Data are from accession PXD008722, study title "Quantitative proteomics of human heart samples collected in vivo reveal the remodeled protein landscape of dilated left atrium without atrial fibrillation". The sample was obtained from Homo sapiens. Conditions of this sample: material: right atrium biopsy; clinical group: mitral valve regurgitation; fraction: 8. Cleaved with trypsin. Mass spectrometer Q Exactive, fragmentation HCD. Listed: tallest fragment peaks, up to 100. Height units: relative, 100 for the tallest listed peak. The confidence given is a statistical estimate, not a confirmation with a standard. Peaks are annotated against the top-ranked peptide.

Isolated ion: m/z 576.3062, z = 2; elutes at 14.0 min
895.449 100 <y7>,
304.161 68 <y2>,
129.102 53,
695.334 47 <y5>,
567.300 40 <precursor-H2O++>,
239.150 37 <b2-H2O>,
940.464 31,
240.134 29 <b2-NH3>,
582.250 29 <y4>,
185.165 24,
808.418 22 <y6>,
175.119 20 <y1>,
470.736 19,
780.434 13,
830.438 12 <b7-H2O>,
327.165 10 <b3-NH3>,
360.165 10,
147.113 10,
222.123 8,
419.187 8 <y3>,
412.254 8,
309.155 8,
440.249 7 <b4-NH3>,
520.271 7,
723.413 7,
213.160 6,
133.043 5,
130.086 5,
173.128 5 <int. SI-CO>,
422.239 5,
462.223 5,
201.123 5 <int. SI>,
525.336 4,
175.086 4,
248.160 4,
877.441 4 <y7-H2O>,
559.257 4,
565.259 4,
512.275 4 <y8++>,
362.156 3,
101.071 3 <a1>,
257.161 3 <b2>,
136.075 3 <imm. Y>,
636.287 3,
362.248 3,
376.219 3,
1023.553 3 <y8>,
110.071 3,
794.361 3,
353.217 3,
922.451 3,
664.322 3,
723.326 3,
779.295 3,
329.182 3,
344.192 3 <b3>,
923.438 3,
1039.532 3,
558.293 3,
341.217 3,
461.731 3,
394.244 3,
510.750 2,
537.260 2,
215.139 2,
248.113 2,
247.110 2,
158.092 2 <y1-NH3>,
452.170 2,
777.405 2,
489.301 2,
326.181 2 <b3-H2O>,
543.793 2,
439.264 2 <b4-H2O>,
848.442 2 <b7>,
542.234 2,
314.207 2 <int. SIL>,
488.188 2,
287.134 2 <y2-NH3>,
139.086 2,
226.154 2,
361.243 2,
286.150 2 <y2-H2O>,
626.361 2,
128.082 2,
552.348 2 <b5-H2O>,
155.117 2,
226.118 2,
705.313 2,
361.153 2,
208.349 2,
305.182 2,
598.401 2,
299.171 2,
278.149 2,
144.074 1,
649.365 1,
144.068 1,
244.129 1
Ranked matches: {"QKSILYDER": "99%"}
PTMs: none
Calculated mass: 1150.5982 Da
Mass error: -0.3 ppm
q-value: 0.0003
From protein: Proteasome subunit alpha type-2 (PSMA2, P25787)
Protein positions: 52-60
Observed mass: 1150.598 Da